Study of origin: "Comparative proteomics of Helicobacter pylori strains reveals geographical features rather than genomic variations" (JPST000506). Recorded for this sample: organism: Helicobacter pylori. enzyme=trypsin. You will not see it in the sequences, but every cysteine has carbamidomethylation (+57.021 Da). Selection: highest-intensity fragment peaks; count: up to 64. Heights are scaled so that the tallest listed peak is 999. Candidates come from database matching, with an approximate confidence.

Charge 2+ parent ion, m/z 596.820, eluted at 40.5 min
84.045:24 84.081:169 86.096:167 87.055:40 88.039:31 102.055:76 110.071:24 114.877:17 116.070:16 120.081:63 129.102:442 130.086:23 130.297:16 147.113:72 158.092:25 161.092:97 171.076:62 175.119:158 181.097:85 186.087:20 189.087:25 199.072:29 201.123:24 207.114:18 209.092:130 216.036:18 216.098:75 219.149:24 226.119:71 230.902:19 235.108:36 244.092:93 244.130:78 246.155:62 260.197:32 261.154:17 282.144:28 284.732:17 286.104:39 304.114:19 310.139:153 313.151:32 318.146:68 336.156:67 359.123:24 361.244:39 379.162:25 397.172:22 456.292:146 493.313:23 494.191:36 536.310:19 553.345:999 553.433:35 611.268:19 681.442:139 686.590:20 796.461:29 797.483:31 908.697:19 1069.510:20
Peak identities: 84.045 (a1); 84.081 (imm(K-NH3)); 86.096 (imm(L/I)); 88.039 (imm(D)); 158.092 (y1-NH3); 161.092 (internal TS-CO); 171.076 (internal TS-H2O); 175.119 (y1); 181.097 (a2); 189.087 (internal TS); 209.092 (b2); 244.130 (internal DK); 246.155 (y2); 282.144 (a3); 286.104 (internal TSD-H2O); 304.114 (internal TSD); 310.139 (b3); 379.162 (b4-H2O); 397.172 (b4); 456.292 (y4); 494.191 (b5-H2O); 553.345 (y5); 681.442 (y6); 796.461 (y7)
Ranking:
  [-17.0265]-QPTSDKPPIAR	99%
Elemental formula: C52H85N15O17 | Calculated mass: 1191.6248 Da | Matched intensity: 62% | Cleavages seen: 8 of 10 | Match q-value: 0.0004 | Order not fixed by the main ion series: Q1-P2, P8-I9